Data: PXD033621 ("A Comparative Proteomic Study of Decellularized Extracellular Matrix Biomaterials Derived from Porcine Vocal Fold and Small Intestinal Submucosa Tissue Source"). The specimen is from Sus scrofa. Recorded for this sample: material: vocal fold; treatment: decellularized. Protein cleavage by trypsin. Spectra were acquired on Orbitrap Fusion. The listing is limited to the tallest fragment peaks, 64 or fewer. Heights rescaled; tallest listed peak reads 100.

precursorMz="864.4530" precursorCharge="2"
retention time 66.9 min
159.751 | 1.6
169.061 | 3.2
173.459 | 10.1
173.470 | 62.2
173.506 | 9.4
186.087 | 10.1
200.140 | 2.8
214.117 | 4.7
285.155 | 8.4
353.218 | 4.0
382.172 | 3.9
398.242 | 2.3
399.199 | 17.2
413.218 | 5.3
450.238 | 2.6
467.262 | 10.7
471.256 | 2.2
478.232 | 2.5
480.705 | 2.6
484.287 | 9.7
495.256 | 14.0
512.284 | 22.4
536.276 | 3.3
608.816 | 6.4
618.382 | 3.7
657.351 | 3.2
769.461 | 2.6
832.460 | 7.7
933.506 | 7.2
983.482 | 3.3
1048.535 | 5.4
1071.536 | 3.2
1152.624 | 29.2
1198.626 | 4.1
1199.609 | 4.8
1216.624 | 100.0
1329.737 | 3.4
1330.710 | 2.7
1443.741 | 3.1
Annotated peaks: y7+ = 832.460, y8+ +T = 933.506, y8++ = 467.262, y9+ +D = 1048.535, y11+ +PA = 1216.624, y11++ = 608.816, y13+ +NI = 1443.741, b2+ +AN = 186.087, b3+ +V = 285.155, b4+ +N = 399.199, b5+ +I = 512.284, y11-CH4SO+ = 1152.624, y11-NH3+ = 1199.609, b2-NH3+ = 169.061, b4-NH3+ = 382.172, b5-NH3+ = 495.256, a5+ = 484.287, NV internal = 214.117
Matches:
1. ANVNIPADTPLM[Oxidation]LQSK - fairly confident
Chemical formula: C74H126N20O25S
Precursor mass error: -0.5 ppm
Explained intensity: 66%
Bonds covered: 7 of 15
Measured neutral mass: 1726.891 Da
Order not shown by the fragments: A1-N2, P6-A7, P10-K16